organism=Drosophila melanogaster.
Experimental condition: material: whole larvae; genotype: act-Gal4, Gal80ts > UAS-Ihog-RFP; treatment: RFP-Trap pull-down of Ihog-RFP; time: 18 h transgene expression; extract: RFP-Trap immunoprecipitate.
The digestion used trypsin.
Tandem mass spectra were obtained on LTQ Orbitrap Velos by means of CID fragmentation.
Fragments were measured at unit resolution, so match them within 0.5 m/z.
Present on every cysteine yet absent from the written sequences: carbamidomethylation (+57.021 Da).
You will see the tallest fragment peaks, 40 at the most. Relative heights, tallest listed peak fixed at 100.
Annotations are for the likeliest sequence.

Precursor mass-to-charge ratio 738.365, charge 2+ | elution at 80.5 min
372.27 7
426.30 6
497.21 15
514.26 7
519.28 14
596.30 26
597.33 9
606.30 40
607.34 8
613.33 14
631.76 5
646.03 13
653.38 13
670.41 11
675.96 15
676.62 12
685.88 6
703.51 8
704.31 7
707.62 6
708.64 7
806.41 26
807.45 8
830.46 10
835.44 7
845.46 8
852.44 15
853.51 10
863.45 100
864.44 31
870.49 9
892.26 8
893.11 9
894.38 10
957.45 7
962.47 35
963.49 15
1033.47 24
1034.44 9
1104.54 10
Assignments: b3 = 372.27 | b4-NH3 = 426.30 | b5-NH3 = 497.21 | b5 = 514.26 | y4 = 519.28 | b6-NH3 = 596.30 | b6-NH3 iso1 = 597.33 | y5 = 606.30 | y5 iso1 = 607.34 | b6 = 613.33 | y12++ = 646.03 | b7-NH3 = 653.38 | b7 = 670.41 | y7 = 806.41 | y7 iso1 = 807.45 | y8-H2O = 845.46 | b9-H2O = 852.44 | y8 = 863.45 | y8 iso1 = 864.44 | b9 = 870.49 | b10 = 957.45 | y9 = 962.47 | y9 iso1 = 963.49 | y10 = 1033.47 | y10 iso1 = 1034.44 | y11 = 1104.54
Sequence: ANWAAVGSLSTNER
Confidence in the match: 99%
Molecular formula: C62H98N20O22 | Calculated mass: 1474.7165 Da | Bond coverage: 8 of 13 | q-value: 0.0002 | Protein: Cellular repressor of E1A-stimulated genes CREG (CREG, O76804) | Observed mass: 1474.715 Da | Order taken from the database: A1-N2, S8-L9, T11-R14